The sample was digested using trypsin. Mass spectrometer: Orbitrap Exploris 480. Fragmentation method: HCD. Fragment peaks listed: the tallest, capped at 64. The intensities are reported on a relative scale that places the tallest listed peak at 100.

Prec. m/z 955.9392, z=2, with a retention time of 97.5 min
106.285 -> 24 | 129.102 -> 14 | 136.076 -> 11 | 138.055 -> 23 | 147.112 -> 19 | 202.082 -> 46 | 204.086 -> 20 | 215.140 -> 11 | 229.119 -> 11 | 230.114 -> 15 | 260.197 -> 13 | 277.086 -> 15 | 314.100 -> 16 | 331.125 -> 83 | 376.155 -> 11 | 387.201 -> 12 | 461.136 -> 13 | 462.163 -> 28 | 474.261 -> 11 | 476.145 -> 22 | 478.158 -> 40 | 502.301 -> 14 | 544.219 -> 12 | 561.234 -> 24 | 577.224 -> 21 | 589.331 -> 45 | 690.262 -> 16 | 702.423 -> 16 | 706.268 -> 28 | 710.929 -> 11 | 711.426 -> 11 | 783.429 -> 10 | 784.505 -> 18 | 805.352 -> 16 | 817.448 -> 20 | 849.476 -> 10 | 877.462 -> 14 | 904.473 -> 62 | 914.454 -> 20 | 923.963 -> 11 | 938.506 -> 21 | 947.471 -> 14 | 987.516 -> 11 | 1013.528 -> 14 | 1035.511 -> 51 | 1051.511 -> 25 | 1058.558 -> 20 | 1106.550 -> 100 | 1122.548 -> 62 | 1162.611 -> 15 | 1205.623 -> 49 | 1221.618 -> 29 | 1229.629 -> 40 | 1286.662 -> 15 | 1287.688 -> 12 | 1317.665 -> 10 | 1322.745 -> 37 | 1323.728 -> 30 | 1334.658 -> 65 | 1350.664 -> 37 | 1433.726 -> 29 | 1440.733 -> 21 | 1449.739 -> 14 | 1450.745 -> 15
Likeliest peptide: SNEM[Oxidation]VEVAMSDISNQLK, probability 90%
Chemical formula: C77H131N21O31S2
Cleavages seen: 14 of 16
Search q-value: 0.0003
Neutral mass: 1909.864 Da
Peak assignments:
129.102  y1-H2O+
147.112  y1+
202.082  b2+
229.119  internal-VE
260.197  y2+
277.086  internal-EM[Oxidation]
314.100  b3-NH3+
331.125  b3+
376.155  internal-EM[Oxidation]V
461.136  b4-NH3+
478.158  b4+
502.301  y4+
577.224  b5+
589.331  y5+
702.423  y6+
706.268  b6+
805.352  b7+
817.448  y7+
904.473  y8+
1035.511  y9+
1106.550  y10+
1205.623  y11+
1334.658  y12+
1433.726  y13+